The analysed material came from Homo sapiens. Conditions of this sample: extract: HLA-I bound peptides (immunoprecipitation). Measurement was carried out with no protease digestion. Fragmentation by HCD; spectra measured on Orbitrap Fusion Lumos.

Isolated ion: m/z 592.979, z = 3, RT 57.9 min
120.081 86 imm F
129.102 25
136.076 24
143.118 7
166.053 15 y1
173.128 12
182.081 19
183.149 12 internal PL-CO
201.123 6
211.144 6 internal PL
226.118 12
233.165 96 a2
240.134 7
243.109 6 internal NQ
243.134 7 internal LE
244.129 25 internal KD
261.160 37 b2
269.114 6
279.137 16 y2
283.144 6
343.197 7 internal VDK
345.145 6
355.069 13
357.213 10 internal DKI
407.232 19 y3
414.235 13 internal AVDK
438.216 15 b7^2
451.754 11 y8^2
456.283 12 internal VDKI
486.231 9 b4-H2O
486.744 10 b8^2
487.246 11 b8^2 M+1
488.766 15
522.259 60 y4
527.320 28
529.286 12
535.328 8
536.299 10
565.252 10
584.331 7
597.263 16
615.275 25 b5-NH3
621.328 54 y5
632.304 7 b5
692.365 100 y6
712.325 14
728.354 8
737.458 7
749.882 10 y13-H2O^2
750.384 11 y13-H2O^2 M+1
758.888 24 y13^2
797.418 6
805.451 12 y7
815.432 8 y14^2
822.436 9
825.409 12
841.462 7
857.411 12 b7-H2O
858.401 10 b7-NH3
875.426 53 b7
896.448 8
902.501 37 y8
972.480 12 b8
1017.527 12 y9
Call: FLENQKDPLAVDKIM(+15.99)
Certainty: 0.99
PTMs: oxidation on M15
Intensity explained: 73%
Bond coverage: 12 of 14
Species: Homo sapiens